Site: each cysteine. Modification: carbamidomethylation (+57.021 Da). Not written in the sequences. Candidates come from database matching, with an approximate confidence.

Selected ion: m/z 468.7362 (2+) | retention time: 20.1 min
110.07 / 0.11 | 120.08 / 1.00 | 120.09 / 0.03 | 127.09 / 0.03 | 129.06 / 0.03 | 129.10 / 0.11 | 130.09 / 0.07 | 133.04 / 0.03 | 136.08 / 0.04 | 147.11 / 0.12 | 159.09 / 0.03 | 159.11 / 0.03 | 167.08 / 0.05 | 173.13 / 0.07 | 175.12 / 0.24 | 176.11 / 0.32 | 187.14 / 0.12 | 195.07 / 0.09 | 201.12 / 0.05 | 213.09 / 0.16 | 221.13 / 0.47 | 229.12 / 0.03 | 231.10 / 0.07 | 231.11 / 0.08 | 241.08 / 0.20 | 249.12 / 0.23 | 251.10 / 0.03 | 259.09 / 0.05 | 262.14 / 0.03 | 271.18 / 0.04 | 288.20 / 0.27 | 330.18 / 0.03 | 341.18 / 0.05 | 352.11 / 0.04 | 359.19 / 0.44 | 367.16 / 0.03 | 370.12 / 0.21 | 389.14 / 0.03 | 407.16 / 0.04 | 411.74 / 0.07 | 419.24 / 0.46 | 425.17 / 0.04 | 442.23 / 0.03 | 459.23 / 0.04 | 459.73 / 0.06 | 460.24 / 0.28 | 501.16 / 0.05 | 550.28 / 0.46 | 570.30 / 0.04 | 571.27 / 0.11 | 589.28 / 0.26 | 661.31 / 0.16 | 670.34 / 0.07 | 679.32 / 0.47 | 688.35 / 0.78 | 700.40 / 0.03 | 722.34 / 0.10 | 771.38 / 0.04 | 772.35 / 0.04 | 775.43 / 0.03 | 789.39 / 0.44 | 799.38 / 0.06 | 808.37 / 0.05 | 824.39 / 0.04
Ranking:
1. FTVETPDK (secure, 99%)
Modified residues: none | Formula: C42H65N9O15 | Theoretical neutral mass: 935.4600 Da | Matched intensity: 56% | Cleavages seen: 7 of 7 | Protein match: Thyroxine-binding globulin (SERPINA7, P05543) | Measured neutral mass: 935.458 Da
Assignments: 147.11 is y1+; 262.14 is y2+; 359.19 is y3+; 460.24 is y4+; 589.28 is y5+; 688.35 is y6+; 789.39 is y7+; 249.12 is b2+; 129.10 is y1-H2O+; 130.09 is y1-NH3+; 341.18 is y3-H2O+; 442.23 is y4-H2O+; 571.27 is y5-H2O+; 670.34 is y6-H2O+; 771.38 is y7-H2O+; 231.11 is b2-H2O+; 330.18 is b3-H2O+; 459.23 is b4-H2O+; 772.35 is b7-H2O+; 221.13 is a2+; 459.73 is p-H2O++; 173.13 is internal TV-CO; 201.12 is internal TV; 213.09 is internal PD; 229.12 is internal VE; 231.10 is internal ET; 120.08 is imm(F)

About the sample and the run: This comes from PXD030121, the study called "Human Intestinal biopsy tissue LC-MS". Sample organism: Homo sapiens. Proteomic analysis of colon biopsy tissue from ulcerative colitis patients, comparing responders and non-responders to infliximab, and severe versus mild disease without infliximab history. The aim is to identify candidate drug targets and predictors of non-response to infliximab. The sample: material: colon biopsy tissue; clinical group: severe ulcerative colitis; treatment: none (no infliximab history). Enzymatic digestion was performed using trypsin. Spectra were acquired by HCD fragmentation; the instrument was Orbitrap Exploris 480.